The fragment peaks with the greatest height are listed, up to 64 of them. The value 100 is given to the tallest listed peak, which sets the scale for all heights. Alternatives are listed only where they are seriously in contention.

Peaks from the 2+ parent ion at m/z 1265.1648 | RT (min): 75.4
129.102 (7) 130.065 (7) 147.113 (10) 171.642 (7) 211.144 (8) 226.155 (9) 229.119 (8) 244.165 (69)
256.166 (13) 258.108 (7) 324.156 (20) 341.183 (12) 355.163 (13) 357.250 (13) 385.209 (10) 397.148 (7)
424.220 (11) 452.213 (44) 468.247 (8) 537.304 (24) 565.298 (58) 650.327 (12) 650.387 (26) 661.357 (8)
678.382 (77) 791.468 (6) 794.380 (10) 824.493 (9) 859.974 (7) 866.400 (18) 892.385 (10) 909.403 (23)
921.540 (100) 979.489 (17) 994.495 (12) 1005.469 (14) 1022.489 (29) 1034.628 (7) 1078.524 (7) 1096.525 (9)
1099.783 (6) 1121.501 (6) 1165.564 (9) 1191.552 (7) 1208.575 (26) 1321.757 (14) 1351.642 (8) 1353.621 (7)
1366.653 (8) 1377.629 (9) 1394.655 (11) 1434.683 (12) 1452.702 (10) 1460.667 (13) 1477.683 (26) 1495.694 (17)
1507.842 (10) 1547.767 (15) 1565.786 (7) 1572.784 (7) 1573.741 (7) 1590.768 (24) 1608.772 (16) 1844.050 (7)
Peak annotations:
y1 147.113
y2 244.165
y3 357.250
y7 824.493
y8 921.540
y9 1034.628
y11 1321.757
y12 1507.842
b2 256.166
b3 385.209
b5 650.327
b7 794.380
b8 909.403
b9 1022.489
b10 1208.575
b11 1394.655
b12 1495.694
b13 1608.772
y2-H2O 226.155
y14-NH3++ 859.974
b8-NH3 892.385
b9-NH3 1005.469
b10-NH3 1191.552
b11-NH3 1377.629
b12-H2O 1477.683
b13-H2O 1590.768
b18-NH3++ 1078.524
a1 129.102
a9 994.495
a11 1366.653
internal LP 211.144
internal VE 229.119
internal EQ 258.108
internal PPE 324.156
internal PEQ 355.163
internal HGSD 397.148
internal PPEQ 452.213
internal PEQL 468.247
internal PPEQL 565.298
internal PPEQLL 678.382
Likeliest peptide: (carb)-LVEQHGSDIWWTLPPEQLLPK (99%)
Mods: carbamylation on the N-terminus
Formula: C118H177N29O33
Monoisotopic mass: 2528.3064 Da
Share of listed intensity explained: 75%
Protein match: Isoleucine--tRNA ligase, mitochondrial (IARS2, Q9NSE4)
Protein positions: 556-576
Species: Homo sapiens
Precursor neutral mass: 2528.315 Da
Residues the ladder does not order: L1-V2, Q4-H5, G6-S7, P15-L18

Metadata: The biological source of the sample is Homo sapiens. Sample conditions: clinical group: histologically normal; time: adult; material: CD4+ T cells; extract: basic reversed-phase peptide fractionation; method: basic reversed-phase fractionation, LTQ Orbitrap Elite; fraction: 01. Proteins were proteolysed with trypsin. The fragments were produced by HCD.